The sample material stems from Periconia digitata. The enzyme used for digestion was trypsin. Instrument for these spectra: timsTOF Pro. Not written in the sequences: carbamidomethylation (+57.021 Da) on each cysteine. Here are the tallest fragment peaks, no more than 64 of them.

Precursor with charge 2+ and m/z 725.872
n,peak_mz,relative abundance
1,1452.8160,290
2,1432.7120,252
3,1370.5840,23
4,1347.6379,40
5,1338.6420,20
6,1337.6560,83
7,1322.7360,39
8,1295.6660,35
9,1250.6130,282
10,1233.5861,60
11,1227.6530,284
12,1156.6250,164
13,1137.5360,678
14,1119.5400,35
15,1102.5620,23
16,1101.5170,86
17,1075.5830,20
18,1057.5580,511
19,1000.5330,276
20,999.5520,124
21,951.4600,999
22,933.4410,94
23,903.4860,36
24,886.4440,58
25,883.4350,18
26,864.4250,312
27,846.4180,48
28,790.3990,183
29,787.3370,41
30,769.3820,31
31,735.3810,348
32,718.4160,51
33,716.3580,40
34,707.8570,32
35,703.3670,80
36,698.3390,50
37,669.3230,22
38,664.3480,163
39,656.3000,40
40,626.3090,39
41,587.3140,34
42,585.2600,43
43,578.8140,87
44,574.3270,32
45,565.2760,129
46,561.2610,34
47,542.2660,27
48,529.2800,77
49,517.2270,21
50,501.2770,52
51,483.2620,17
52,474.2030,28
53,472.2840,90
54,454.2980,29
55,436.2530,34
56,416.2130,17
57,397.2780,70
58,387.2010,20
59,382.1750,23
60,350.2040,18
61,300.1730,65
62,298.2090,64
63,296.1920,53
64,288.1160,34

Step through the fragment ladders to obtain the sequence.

With a charge of 2+, the precursor at m/z 725.872 amounts to 1449.729 Da as a neutral molecule.

Reading from the C-terminal end, the y series starts at water plus a proton (19.018):
y? 565.2760: +546.2582 = an unresolved gap
y? 664.3480: +99.0720 = V
y? 735.3810: +71.0330 = A
y? 864.4250: +129.0440 = E
y? 951.4600: +87.0350 = S
y? 1137.5360: +186.0760 = W
y? 1250.6130: +113.0770 = L/I
y? 1337.6560: +87.0430 = S
Whole peptide (MH+) minus the last y ion: 113.08 = L/I

Reading from the N-terminal end, the b series starts at a proton (1.007):
b? 587.3140: +586.3067 = an unresolved gap
b? 716.3580: +129.0440 = E
b? 886.4440: +170.0860 = a gap that may be A + V, or G + L/I (this step gives no order)
Spacing between the final b ion and MH+ minus water: 546.28 = an unresolved gap

Reading, N- to C-terminus: LSLWSEAV[gap 546.2582] (unresolved stretches are given as masses). Any L could be I.

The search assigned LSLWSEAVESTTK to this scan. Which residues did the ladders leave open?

- ESTTK: calculated 546.265, observed 546.2582
Total: 1449.735 Da calculated, 1449.729 Da from the precursor.

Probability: 99%
Ions assigned: 288.12 int. SEA, 296.19 b3-H2O, 387.20 int. SLW, 565.28 y5, 587.31 b5, 664.35 y6, 669.32 y12^2+, 698.34 b6-H2O, 716.36 b6, 735.38 y7, 769.38 b7-H2O, 846.42 y8-H2O, 864.43 y8, 886.44 b8, 933.44 y9-H2O, 951.46 y9, 1119.54 y10-H2O, 1137.54 y10, 1233.59 y11-NH3, 1250.61 y11, 1337.66 y12